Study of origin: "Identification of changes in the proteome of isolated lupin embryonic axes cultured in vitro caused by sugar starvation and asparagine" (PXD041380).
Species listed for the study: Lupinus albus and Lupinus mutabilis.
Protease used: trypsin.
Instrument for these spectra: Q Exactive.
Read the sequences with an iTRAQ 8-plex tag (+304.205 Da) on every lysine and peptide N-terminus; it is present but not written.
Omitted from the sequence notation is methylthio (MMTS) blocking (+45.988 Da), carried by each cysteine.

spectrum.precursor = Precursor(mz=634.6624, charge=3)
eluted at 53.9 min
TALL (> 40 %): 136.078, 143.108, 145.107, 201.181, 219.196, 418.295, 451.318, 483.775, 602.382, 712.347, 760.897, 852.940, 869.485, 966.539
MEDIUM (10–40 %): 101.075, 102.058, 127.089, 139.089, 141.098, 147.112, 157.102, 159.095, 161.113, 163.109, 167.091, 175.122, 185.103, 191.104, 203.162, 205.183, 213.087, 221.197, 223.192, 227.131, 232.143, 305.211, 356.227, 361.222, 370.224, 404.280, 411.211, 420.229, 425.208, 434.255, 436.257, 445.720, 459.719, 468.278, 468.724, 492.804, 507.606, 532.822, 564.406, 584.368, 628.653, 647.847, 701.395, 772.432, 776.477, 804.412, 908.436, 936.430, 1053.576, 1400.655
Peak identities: 483.775 -> y9(2+), 712.347 -> b3, 966.539 -> y9, 869.485 -> y8, 136.078 -> imm Y, 305.211 -> whole tag, 434.255 -> b1, 628.653 -> parent-H2O(3+), 425.208 -> b4(2+), 175.122 -> y1, 772.432 -> y7, 468.724 -> b5(2+), 232.143 -> y2, 1053.576 -> y10, 459.719 -> b5-H2O(2+), 701.395 -> y6, 936.430 -> b5
Best candidate: EYDHSPPANLLEGR [99%]
Elemental formula: C76[13C]7H128N23[15N]O27 | Calculated monoisotopic mass: 1900.9586 Da | Mass error: +3.6 ppm | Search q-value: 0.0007 | Measured neutral mass: 1900.965 Da